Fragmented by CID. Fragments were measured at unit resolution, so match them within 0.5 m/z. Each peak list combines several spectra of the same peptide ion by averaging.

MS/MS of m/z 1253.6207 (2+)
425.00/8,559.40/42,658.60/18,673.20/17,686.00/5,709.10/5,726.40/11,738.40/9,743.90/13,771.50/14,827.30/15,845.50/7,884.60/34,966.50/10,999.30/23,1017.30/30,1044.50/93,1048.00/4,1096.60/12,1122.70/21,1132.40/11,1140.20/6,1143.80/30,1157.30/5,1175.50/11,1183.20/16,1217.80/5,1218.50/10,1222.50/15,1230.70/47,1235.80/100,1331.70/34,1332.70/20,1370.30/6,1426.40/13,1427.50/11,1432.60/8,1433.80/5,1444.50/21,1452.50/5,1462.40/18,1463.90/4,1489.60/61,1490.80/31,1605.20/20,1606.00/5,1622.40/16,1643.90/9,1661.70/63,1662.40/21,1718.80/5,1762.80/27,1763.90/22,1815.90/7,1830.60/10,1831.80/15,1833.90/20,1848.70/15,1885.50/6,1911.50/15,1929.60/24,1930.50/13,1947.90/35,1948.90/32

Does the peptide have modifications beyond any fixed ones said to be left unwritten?
Yes. Present: carbamidomethylation on C17.

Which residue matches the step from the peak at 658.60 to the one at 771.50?
The gap equals 112.90 and corresponds to leucine or isoleucine (L/I), which has a residue mass of 113.08.

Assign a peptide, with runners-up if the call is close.
AATAQDDATGDGTTSVC[Carbamidomethyl]LLVGELLK, near certain

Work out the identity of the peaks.
m/z 559.40: y5
m/z 658.60: y6
m/z 771.50: y7
m/z 884.60: y8
m/z 1044.50: y9
m/z 1143.80: y10
m/z 1230.70: y11
m/z 1331.70: y12
m/z 1432.60: y13
m/z 1489.60: y14
m/z 1661.70: y16
m/z 1762.80: y17
m/z 1833.90: y18
m/z 1948.90: y19
m/z 1096.60: y21²⁺
m/z 1132.40: y22²⁺
m/z 1218.50: y24²⁺
m/z 673.20: b7
m/z 845.50: b9
m/z 1017.30: b11
m/z 1175.50: b13
m/z 1462.40: b16
m/z 1622.40: b17
m/z 1848.70: b19
m/z 1947.90: b20
m/z 1643.90: y16-H2O
m/z 1815.90: y18-H2O
m/z 425.00: b5-H2O
m/z 726.40: b8-H2O
m/z 827.30: b9-H2O
m/z 999.30: b11-H2O
m/z 1157.30: b13-H2O
m/z 1444.50: b16-H2O
m/z 1718.80: b18-NH3
m/z 1830.60: b19-H2O
m/z 1831.80: b19-NH3
m/z 1332.70: y12 13C
m/z 1763.90: y17 13C

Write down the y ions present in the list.
y5, y6, y7, y8, y9, y10, y11, y12, y13, y14, y16, y17, y18, y19, y21, y22 and y24.

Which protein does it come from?
T-complex protein 1 subunit zeta (cct6, O94515), residues 78 to 102.

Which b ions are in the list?
b7, b9, b11, b13, b16, b17, b19 and b20.

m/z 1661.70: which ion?
m/z 1661.70 is labelled y16, which refers to the last 16 residues (GDGTTSVCLLVGELLK), charge 1+.